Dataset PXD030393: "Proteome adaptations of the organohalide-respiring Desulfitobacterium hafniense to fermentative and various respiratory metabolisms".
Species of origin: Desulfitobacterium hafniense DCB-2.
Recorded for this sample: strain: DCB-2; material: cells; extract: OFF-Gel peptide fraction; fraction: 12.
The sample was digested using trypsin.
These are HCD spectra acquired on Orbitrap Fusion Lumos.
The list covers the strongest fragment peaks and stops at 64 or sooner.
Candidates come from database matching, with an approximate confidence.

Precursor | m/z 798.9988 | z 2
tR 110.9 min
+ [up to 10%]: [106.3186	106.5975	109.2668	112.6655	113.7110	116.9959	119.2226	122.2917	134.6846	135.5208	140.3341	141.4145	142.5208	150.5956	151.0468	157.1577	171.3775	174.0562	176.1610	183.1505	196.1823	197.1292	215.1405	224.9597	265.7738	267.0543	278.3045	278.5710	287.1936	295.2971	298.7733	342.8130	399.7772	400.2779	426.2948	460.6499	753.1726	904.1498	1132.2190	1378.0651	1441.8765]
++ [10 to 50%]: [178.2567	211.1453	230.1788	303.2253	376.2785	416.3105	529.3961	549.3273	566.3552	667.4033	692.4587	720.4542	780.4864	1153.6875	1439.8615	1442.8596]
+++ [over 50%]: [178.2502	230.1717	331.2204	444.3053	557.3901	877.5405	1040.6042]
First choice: [+229.1629]-TLIYPLTW[+3.9949]K[+229.1629] (confidence 0.90)
Modified residues: a TMT 6/10/11-plex tag on the N-terminus, oxidation to kynurenine on W8 and a TMT 6/10/11-plex tag on K9; Theoretical neutral mass: 1595.9693 Da; Precursor error: +8.6 ppm; Bonds covered: 8 of 8; Taxon: Desulfitobacterium hafniense; Measured neutral mass: 1595.983 Da; Stretches of unproven order: none
What each peak is: cleaved tag at 230.1717, b(3) at 557.3901, y(5) at 877.5405, b(2) at 444.3053, b(1) at 331.2204, y(6) at 1040.6042, b(4) at 720.4542, y(3) at 667.4033, y(1) at 376.2785, y(2) at 566.3552, a(2) at 416.3105, a(3) at 529.3961, a(1) at 303.2253, y(2)-NH3 at 549.3273, int(PL) at 211.1453, y(4) at 780.4864, y(7) at 1153.6875, a(4) at 692.4587, b(2)-H2O at 426.2948, int(LT) at 215.1405, int(PL-CO) at 183.1505, int(LT-H2O) at 197.1292